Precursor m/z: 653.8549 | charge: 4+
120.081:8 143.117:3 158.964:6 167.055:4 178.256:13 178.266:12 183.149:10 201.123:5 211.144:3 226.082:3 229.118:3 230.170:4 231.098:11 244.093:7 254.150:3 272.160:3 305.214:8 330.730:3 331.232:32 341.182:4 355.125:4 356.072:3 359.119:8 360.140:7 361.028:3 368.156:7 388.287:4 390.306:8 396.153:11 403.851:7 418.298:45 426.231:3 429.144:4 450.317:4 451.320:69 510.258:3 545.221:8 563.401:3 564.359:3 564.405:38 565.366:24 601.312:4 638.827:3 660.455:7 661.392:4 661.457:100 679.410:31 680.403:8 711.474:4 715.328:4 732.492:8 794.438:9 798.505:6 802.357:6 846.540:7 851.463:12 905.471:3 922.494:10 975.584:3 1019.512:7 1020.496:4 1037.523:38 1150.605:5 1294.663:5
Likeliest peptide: (+304.21)-IFNN(+0.98)GADLSGITEENAPLK(+304.21)
Est. probability: 0.98
Could also be: none in contention
PTMs: a TMTpro tag on the N-terminus, deamidation on N4 and a TMTpro tag on K19; Elemental formula: C103[13C]14H188N24[15N]4O38; Backbone bonds with an ion: 15 of 18; Measured neutral mass: 2611.390 Da; Residues the ladder does not order: S9-G10, I11-E13
Fragment matches:
ion	m/z
imm(F)	120.081
internal PL-28	183.149
internal LS	201.123
internal PL	211.144
internal EN-18	226.082
internal DL	229.118
internal TE	231.098
internal EN	244.093
internal GIT-18	254.150
internal GIT	272.160
whole tag	305.214
y3(2+)	331.232
internal N(+0.98)GAD	359.119
internal TEE	360.140
a1	390.306
b1	418.298
y1	451.320
y2	564.405
b2	565.366
y3	661.457
b3	679.410
y4	732.492
b4	794.438
y5	846.540
b5	851.463
b6-17	905.471
b6	922.494
y6	975.584
b7-18	1019.512
b7-17	1020.496
b7	1037.523
b8	1150.605
b10	1294.663

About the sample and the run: Sampled organism(s): Mus musculus. Sample details: material: heart. The sample was digested using trypsin. Instrument and fragmentation method: Orbitrap Fusion Lumos, HCD.